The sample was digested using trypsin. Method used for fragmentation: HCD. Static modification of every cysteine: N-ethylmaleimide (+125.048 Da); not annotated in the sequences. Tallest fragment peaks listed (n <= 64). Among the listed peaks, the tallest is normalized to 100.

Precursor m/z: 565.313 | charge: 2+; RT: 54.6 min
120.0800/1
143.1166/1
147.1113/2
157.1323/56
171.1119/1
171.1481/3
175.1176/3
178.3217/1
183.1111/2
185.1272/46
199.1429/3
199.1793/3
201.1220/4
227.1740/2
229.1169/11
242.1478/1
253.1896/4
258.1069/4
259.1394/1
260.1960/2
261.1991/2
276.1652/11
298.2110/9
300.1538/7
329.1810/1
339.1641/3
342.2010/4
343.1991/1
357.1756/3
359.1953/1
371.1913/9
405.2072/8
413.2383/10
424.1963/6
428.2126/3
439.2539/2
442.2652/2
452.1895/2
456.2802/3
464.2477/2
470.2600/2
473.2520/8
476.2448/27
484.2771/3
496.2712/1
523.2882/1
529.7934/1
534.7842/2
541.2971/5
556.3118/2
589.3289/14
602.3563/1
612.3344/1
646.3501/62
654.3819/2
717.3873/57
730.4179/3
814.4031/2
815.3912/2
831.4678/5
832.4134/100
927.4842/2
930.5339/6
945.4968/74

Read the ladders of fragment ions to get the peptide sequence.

The precursor at m/z 565.313, charge 2+, has a neutral mass of 1128.611 Da.

The y series goes from the C-terminus, and its starting value is water plus a proton (19.018):
y1 175.1176: +156.0998 = R
y2 276.1652: +101.0476 = T
y3 405.2072: +129.0420 = E
y4 476.2448: +71.0376 = A
y5 589.3289: +113.0841 = L/I
y6 646.3501: +57.0212 = G
y7 717.3873: +71.0372 = A
y8 832.4134: +115.0261 = D
y9 945.4968: +113.0834 = L/I
Remaining mass between the last y ion and MH+: 184.12 = possibly A + L/I (order not shown)

b-ion series, N-terminus onward, starting at 1.007 (a proton):
b2 185.1272: +184.1199 = possibly A + L/I (order not shown)
b3 298.2110: +113.0838 = L/I
b4 413.2383: +115.0273 = D
b5 484.2771: +71.0388 = A
b6 541.2971: +57.0200 = G
b7 654.3819: +113.0848 = L/I

Result: (184.1199 Da)LDAGLAETR, incomplete where a mass is shown. L is written for L/I.

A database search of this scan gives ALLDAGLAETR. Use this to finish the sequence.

AL weighs 184.121, for the gap of 184.1199.
The whole peptide comes to 1128.614 Da, against 1128.611 measured.

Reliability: almost certain, 99%
Peak labels: y8 (832.41) | y9 (945.50) | y6 (646.35) | y7 (717.39) | a2 (157.13) | b2 (185.13) | y4 (476.24) | y5 (589.33) | y2 (276.17) | int(LD) (229.12) | b4 (413.24) | b3 (298.21) | int(GLAE) (371.19) | y3 (405.21) | y9^2 (473.25) | int(LDA) (300.15) | b6 (541.30) | int(LD-28) (201.12) | int(LLD) (342.20) | int(LL-28) (199.18) | a5 (456.28) | b5 (484.28) | int(LDAG) (357.18) | y1 (175.12) | y9-18 (927.48) | y8-18 (814.40) | int(LL) (227.17) | b7 (654.38) | y9-18^2 (464.25) | y8-17 (815.39) | prec-18^2 (556.31) | y7^2 (359.20) | b6-18 (523.29) | int(GL) (171.11) | y10^2 (529.79) | int(GL-28) (143.12) | int(AGL) (242.15) | y2-17 (259.14)